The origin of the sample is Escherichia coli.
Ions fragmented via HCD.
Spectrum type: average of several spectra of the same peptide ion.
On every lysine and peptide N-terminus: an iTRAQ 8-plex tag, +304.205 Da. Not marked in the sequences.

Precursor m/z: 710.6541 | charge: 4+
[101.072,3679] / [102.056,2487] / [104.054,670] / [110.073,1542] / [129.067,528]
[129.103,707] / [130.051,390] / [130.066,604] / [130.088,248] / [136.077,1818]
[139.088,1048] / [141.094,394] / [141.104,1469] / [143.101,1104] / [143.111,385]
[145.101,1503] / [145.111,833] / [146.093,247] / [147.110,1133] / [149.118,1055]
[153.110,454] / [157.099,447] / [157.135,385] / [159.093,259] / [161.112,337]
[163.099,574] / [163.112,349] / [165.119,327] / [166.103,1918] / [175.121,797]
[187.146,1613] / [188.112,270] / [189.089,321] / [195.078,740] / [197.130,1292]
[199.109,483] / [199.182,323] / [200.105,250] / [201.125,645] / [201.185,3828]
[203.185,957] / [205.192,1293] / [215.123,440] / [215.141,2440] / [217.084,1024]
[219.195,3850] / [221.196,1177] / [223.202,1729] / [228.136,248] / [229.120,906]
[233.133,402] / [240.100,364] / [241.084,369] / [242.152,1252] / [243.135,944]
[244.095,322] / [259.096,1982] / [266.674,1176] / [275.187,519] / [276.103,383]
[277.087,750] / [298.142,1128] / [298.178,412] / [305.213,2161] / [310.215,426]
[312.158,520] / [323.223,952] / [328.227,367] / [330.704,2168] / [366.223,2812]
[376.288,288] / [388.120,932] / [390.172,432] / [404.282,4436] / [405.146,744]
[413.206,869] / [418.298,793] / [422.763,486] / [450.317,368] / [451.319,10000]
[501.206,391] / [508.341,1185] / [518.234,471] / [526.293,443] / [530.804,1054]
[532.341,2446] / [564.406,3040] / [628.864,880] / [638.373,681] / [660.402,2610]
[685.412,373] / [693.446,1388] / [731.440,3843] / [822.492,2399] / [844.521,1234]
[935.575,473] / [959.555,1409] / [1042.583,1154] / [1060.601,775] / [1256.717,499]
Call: VQQAIDTITLLQM[Oxidation]EIEELK
Chance of being right: 99%
Alternative assignments: none found
Formula: C111[13C]14H215N29[15N]2O40S; Calculated monoisotopic mass: 2838.5874 Da; Explained intensity: 41%; Residues the ladder does not order: I8-E14
Annotated peaks:
451.319 → y1
564.406 → y2
693.446 → y3
822.492 → y4
935.575 → y5
404.282 → b1
532.341 → b2
660.402 → b3
731.440 → b4
844.521 → b5
959.555 → b6
1060.601 → b7
1042.583 → b7-H2O
1256.717 → b9-H2O
376.288 → a1
310.215 → internal ITL-H2O
328.227 → internal ITL
390.172 → internal M[Oxidation]EI
405.146 → internal QM[Oxidation]E
518.234 → internal LQM[Oxidation]E
101.072 → Q immonium
102.056 → E immonium
104.054 → M immonium
305.213 → whole tag